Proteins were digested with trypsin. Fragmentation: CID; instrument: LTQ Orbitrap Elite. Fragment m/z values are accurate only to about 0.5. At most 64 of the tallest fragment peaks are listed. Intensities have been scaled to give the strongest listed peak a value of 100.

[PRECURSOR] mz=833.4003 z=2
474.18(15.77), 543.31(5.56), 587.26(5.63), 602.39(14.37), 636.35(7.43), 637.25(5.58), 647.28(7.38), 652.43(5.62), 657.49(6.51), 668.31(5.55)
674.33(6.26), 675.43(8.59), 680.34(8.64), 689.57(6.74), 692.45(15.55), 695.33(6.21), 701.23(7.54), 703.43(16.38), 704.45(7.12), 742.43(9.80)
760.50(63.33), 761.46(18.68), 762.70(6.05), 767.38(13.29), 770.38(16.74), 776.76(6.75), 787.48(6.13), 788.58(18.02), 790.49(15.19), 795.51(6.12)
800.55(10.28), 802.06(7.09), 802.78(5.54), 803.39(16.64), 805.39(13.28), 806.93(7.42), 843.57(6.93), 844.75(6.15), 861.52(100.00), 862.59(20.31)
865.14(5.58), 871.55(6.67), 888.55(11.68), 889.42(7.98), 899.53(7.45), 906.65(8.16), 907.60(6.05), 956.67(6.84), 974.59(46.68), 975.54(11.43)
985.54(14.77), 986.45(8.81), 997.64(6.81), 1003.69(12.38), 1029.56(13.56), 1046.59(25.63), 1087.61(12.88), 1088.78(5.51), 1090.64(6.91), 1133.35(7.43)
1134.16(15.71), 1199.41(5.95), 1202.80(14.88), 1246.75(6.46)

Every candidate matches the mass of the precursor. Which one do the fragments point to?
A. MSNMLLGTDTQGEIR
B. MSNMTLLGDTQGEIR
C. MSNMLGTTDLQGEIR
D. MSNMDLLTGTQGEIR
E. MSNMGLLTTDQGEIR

Choose D, MSNMDLLTGTQGEIR. Looking at matched b and y ions, we get 5 for A, 5 for B, 4 for C, 12 for D and 4 for E.

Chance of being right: 99%
Fragment ions:
y4 474.18
y5 602.39
y6 703.43
y7 760.50
y8 861.52
y9 974.59
y10 1087.61
y11 1202.80
b6 692.45
b7 805.39
y7-H2O 742.43
y8-H2O 843.57
b6-H2O 674.33
b6-NH3 675.43
b7-H2O 787.48
b8-H2O 888.55
b10-H2O 1046.59
y6 13C 704.45
y7 13C 761.46
y8 13C 862.59
y9 13C 975.54
y10 13C 1088.78